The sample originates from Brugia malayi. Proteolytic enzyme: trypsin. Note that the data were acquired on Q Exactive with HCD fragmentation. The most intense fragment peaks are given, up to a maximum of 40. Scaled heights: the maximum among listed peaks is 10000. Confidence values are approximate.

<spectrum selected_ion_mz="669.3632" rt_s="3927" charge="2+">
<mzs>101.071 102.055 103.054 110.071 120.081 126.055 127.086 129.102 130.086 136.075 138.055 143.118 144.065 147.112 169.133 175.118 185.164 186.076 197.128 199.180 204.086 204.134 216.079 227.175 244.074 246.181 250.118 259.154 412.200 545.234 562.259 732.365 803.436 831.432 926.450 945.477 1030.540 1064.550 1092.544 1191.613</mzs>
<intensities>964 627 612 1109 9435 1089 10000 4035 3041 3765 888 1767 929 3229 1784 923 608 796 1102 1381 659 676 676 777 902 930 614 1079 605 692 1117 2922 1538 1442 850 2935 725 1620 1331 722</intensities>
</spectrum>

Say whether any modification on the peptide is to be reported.
No.

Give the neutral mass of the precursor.
1336.712 Da, found by subtracting 1.00728 from the m/z and multiplying the difference by 2.

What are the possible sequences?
{"RFEELGVNFVK": "99%"}

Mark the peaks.
147.112 y1, 246.181 y2, 562.259 b4, 732.365 b6, 831.432 b7, 945.477 b8, 1092.544 b9, 1191.613 b10, 129.102 y1-H2O, 130.086 y1-NH3, 545.234 b4-NH3, 803.436 a7, 1064.550 a9, 102.055 Imm-E, 120.081 Imm-F

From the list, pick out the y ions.
y1 and y2.

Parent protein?
Lactoylglutathione lyase (Bm9083, A0A0K0JY22), residues 220 to 230.